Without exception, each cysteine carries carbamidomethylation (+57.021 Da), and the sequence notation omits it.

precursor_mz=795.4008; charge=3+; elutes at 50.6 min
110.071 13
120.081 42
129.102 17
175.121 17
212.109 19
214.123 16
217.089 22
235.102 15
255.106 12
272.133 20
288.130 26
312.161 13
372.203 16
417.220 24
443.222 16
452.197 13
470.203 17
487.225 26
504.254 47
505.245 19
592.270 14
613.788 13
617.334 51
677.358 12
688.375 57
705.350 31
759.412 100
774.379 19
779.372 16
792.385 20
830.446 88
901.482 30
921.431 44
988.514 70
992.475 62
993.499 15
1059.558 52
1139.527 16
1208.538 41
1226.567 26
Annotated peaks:
y7 759.412
y8 830.446
y10 988.514
b9 992.475
y6 688.375
y11 1059.558
y5 617.334
y4 504.254
b8 921.431
imm. F 120.081
b11-H2O 1208.538
b6 705.350
y9 901.482
b4-H2O 487.225
b5-NH3++ 288.130
b11 1226.567
y3 417.220
b7 792.385
y2-NH3 272.133
b4 505.245
b7-H2O 774.379
y1 175.121
internal LSQN 443.222
b3-H2O 372.203
b10 1139.527
b5 592.270
b11++ 613.788
a6 677.358
Candidate sequences: {"KNFDSLSEAFSVASAAAALSQNR": "99%"}
Modifications: none
Chemical formula: C102H162N30O36
Share of listed intensity explained: 84%
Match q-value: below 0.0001
Protein match: Dolichyl-diphosphooligosaccharide--protein glycosyltransferase subunit 2 (RPN2, A0A5F9CCA2)
Location: 244-266
Order not fixed by the main ion series: K1-D4, Q21-N22

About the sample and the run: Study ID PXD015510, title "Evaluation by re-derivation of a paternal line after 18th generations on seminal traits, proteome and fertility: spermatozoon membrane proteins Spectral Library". Species: Oryctolagus cuniculus cuniculus. Pooled sperm membrane protein extracts resolved by 1D SDS-PAGE, 5 gel slices in-gel trypsin digested; nanoLC C18 30-min gradient on TripleTOF 5600, data-dependent acquisition for SWATH spectral library. Recorded for this sample: strain: paternal line R; material: spermatozoa. Protease for the digest: trypsin. Which instrument? TripleTOF 5600.